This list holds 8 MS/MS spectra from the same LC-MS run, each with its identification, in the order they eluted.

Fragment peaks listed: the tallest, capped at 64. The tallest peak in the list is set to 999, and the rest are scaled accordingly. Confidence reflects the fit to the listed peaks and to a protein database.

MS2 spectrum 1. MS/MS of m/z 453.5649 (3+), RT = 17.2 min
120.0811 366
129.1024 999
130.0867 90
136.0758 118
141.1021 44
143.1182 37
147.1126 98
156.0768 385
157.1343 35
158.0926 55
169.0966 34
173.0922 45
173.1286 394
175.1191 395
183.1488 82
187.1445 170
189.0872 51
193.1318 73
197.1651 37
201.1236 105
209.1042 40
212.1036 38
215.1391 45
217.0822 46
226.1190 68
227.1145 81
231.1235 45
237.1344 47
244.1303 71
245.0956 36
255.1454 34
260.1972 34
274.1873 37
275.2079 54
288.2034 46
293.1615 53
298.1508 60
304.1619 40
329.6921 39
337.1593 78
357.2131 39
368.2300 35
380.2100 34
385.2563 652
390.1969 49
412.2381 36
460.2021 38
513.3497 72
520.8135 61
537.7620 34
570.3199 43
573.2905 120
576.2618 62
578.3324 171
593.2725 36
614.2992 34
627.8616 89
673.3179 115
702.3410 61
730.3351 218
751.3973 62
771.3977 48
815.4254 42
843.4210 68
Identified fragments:
129.10 → y_1-H2O
130.09 → y_1-NH3
147.11 → y_1
189.09 → a_2
217.08 → b_2
337.16 → y_6^2
390.20 → y_3
460.20 → b_4
573.29 → b_5
576.26 → y_5
673.32 → y_6
Interpretation: SEDKLIPADNEK
Reliability: 0.90
Other possibilities: -
PTMs: none; Share of listed intensity explained: 26%; Termini: one end was not made by the enzyme

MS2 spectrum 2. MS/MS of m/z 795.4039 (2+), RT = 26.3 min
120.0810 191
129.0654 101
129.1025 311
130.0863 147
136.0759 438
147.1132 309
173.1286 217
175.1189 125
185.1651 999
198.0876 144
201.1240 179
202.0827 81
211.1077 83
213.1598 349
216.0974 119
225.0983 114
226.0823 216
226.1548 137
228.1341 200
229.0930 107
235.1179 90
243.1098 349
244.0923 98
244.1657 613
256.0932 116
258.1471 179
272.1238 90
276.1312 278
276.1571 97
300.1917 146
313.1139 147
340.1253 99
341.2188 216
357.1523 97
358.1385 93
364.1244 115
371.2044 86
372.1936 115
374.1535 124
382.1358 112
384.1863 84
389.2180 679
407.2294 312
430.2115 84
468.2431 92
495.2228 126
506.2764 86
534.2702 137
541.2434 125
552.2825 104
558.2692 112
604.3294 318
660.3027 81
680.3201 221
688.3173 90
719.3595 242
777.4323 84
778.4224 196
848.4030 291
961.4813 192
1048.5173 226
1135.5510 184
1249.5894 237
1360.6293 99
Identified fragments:
129.10 → y_1-H2O
130.09 → y_1-NH3
147.11 → y_1
185.17 → a_2
213.16 → b_2
258.15 → y_2-H2O
276.16 → y_2
341.22 → b_3
604.33 → y_5
680.32 → y_12-H2O^2
719.36 → y_6
848.40 → y_7
961.48 → y_8
1048.52 → y_9
1135.55 → y_10
1249.59 → y_11
1360.63 → y_12-NH3
Interpretation: IVQNSSLEDSQIEK
Reliability: 0.99
Other possibilities: -
PTMs: none; Share of listed intensity explained: 38%; Termini: one end was not made by the enzyme

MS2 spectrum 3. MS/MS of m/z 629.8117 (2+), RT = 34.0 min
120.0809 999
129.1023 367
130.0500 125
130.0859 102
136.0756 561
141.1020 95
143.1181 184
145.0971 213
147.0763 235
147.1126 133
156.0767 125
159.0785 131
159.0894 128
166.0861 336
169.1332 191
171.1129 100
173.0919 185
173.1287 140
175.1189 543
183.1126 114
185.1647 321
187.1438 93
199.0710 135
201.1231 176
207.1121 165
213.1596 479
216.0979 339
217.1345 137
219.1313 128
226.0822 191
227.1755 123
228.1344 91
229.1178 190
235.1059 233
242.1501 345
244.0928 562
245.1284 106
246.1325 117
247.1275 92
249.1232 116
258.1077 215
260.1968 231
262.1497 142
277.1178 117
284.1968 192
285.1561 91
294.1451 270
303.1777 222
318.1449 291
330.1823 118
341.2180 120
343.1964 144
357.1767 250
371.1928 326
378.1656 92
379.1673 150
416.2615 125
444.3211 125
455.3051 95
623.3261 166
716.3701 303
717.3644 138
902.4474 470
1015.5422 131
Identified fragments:
159.09 → immonium W
175.12 → y_1
216.10 → a_2
226.08 → b_2-H2O
244.09 → b_2
357.18 → b_3
416.26 → y_3
716.37 → y_6
902.45 → y_7
Interpretation: NEIWANDQIR
Reliability: 0.99
Other possibilities: -
PTMs: none; Share of listed intensity explained: 21%; Termini: one end was not made by the enzyme

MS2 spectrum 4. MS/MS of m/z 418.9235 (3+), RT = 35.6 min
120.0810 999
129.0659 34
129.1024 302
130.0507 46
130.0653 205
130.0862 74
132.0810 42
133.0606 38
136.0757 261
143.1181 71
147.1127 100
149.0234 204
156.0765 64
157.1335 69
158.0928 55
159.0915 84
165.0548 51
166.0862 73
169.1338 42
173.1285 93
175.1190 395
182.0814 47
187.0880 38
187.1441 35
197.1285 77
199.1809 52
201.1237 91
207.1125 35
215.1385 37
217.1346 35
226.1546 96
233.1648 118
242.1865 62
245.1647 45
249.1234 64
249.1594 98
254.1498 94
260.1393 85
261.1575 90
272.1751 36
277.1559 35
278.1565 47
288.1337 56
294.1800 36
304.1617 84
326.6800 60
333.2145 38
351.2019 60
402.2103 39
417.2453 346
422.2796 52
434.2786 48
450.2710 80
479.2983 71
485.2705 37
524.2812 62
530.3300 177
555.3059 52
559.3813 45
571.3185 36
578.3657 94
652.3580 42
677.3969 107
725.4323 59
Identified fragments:
120.08 → immonium F
158.09 → y_1-NH3
169.13 → int PV-CO
175.12 → y_1
197.13 → int PV
226.15 → b_2
233.16 → int FI-CO
254.15 → int PVG
261.16 → int FI
294.18 → int PPV
304.16 → y_2
351.20 → int PPVG
417.25 → y_3
422.28 → b_4
450.27 → int PPVGV
479.30 → b_5
530.33 → y_4
578.37 → b_6
677.40 → y_5
725.43 → b_7
Interpretation: KPPVGVFIIER
Reliability: 0.99
Other possibilities: -
PTMs: none; Share of listed intensity explained: 50%; Termini: one end was not made by the enzyme

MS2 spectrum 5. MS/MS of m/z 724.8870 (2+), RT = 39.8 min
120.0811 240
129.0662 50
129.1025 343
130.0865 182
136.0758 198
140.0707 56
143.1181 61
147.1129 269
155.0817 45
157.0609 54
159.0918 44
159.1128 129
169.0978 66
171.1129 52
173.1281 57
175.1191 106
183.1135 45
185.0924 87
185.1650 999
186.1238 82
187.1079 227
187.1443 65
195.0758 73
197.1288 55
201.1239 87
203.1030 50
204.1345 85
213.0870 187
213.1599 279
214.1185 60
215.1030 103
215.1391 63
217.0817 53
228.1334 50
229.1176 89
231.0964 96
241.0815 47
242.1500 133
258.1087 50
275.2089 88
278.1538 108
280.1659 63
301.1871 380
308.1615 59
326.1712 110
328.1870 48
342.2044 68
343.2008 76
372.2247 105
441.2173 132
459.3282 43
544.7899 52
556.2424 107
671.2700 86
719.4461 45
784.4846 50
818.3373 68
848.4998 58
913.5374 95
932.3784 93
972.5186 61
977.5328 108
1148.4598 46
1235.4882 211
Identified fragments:
129.10 → y_1-H2O
130.09 → y_1-NH3
147.11 → y_1
203.10 → a_2
213.09 → b_2-H2O
231.10 → b_2
275.21 → y_2
326.17 → b_3-H2O
459.33 → y_4
544.79 → y_9-NH3^2
719.45 → y_6
848.50 → y_7
913.54 → y_8-CH4SO
977.53 → y_8
Interpretation: ETLQEELM[Oxidation]ALKK
Reliability: 0.99
Other possibilities: -
PTMs: oxidation on M8; Share of listed intensity explained: 23%; Termini: one end was not made by the enzyme

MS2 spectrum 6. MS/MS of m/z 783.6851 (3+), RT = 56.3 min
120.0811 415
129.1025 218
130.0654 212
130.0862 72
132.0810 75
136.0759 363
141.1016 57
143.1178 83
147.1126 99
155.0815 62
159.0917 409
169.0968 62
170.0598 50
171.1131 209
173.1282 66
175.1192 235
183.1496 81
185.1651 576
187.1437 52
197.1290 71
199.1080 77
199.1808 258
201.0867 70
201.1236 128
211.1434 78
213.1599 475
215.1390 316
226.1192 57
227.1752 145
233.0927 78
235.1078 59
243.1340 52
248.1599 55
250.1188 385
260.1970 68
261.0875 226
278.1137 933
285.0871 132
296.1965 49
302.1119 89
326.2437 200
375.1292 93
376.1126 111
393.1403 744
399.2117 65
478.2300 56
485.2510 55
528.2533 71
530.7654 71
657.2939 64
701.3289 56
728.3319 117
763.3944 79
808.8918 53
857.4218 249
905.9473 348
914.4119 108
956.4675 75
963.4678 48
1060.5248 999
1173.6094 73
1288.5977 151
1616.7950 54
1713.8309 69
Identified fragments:
120.08 → immonium F
159.09 → immonium W
175.12 → y_1
302.11 → b_2
399.21 → y_3
528.25 → y_4
657.29 → y_5
701.33 → y_12^2
728.33 → y_6
914.41 → y_7
1288.60 → b_12-H2O
Interpretation: WDAEEFGLLGSTEWAEEHSR
Reliability: 0.90
Other possibilities: -
PTMs: none; Share of listed intensity explained: 16%; Termini: one end was not made by the enzyme

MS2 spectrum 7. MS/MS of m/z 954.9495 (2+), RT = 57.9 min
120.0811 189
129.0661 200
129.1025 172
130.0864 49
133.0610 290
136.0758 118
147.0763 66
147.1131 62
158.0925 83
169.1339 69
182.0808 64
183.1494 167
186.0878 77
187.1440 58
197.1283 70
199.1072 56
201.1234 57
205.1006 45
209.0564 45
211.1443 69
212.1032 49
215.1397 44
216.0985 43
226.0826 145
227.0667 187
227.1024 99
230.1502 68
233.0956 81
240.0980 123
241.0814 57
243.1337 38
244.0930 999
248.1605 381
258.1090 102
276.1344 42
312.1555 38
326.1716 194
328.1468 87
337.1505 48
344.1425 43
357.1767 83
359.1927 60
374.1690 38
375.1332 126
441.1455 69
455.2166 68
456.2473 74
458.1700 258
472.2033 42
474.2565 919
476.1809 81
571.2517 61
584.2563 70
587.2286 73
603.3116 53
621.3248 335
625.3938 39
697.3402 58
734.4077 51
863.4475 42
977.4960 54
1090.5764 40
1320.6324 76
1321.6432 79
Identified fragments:
120.08 → immonium F
129.10 → y_1-H2O
130.09 → y_1-NH3
147.11 → y_1
187.14 → int TI-CO
197.13 → int TI-H2O
199.11 → int PE-CO
205.10 → int MT-CO
215.14 → int TI
216.10 → a_2
226.08 → b_2-H2O
227.07 → b_2-NH3
227.10 → int PE
230.15 → y_2-H2O
233.10 → int MT
243.13 → int EI
244.09 → b_2
248.16 → y_2
344.14 → int IDD
357.18 → int LNE
359.19 → y_3-H2O
374.17 → int FPE
375.13 → b_3
456.25 → y_4-H2O
458.17 → b_4-H2O
472.20 → int DLNE
474.26 → y_4
476.18 → b_4
571.25 → b_5-H2O
603.31 → y_10^2
621.32 → y_5
734.41 → y_6
863.45 → y_7
977.50 → y_8
1090.58 → y_9
1320.63 → y_11
1321.64 → y_11 isotope
Interpretation: DQMTIDDLNEIFPETK
Reliability: 0.99
Other possibilities: -
PTMs: none; Share of listed intensity explained: 69%; Termini: one end was not made by the enzyme

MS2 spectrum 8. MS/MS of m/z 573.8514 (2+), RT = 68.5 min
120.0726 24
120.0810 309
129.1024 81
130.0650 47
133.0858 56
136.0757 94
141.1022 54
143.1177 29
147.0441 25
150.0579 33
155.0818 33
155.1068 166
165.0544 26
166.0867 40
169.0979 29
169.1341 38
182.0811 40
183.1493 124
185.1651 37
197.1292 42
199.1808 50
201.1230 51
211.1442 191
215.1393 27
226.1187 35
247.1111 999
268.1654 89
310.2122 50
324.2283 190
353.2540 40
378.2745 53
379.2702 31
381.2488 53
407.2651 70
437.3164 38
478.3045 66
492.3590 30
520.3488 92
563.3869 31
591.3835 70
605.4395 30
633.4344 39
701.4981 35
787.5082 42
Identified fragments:
150.06 → y_1
155.08 → int PG
169.13 → int PV-CO
183.15 → a_2
197.13 → int PV
211.14 → b_2
247.11 → y_2
268.17 → int LPG
310.21 → b_3
324.23 → int PIL
379.27 → a_4
381.25 → int ILPG
407.27 → b_4
478.30 → int PILPG
520.35 → b_5
591.38 → int PILPGL
605.44 → a_6
633.43 → b_6
787.51 → b_8
Interpretation: IPVPILPGLPM
Reliability: 0.99
Other possibilities: -
PTMs: none; Share of listed intensity explained: 61%; Termini: one end was not made by the enzyme

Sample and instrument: Sample organism: Mus musculus. The study examines how loss of complex I subunit NDUFS4, in a mouse model of Leigh syndrome, affects complex I structure, assembly and function. This dataset gives label-free relative quantification of proteins in kidney mitochondrial membranes from wild-type and ndufs4 knockout littermates, with repeated injections of one sample per genotype. Sample details: material: kidney mitochondrial membranes; genotype: Ndufs4 knockout (-/-); health: Leigh syndrome model; time: age 4-5 weeks. The protein sample was treated with trypsin for digestion. Fragmentation by HCD; spectra measured on Q Exactive HF.